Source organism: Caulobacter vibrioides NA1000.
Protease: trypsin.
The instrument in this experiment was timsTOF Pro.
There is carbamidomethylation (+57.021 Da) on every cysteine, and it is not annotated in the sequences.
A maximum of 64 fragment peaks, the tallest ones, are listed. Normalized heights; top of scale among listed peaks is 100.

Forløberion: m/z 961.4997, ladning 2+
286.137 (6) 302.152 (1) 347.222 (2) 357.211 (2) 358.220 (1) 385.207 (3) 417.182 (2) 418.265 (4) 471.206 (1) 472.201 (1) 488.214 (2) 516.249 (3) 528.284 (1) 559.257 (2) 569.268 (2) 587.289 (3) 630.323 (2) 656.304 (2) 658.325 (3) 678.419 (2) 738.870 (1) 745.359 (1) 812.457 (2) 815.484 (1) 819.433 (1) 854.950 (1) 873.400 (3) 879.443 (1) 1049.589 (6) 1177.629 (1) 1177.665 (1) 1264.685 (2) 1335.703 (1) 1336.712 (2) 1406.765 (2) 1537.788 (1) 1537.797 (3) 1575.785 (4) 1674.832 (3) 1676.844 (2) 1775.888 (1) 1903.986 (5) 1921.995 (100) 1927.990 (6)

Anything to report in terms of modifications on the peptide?
No reportable modification.

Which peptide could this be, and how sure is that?
VDAVMAASQPHHFLAVTK (99%)

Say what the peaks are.
286.137 (b3) | 302.152 (internal AVM) | 347.222 (y3) | 357.211 (a4) | 385.207 (b4) | 417.182 (internal DAVM) | 418.265 (y4) | 516.249 (b5) | 569.268 (b6-18) | 587.289 (b6) | 658.325 (b7) | 678.419 (y6) | 745.359 (b8) | 815.484 (y7) | 873.400 (b9) | 879.443 (b17-18^2+) | 1049.589 (y9) | 1177.665 (y10) | 1264.685 (y11) | 1335.703 (y12) | 1336.712 (y12 isotope) | 1406.765 (y13) | 1537.797 (y14) | 1575.785 (b15) | 1674.832 (b16) | 1775.888 (b17) | 1921.995 (p)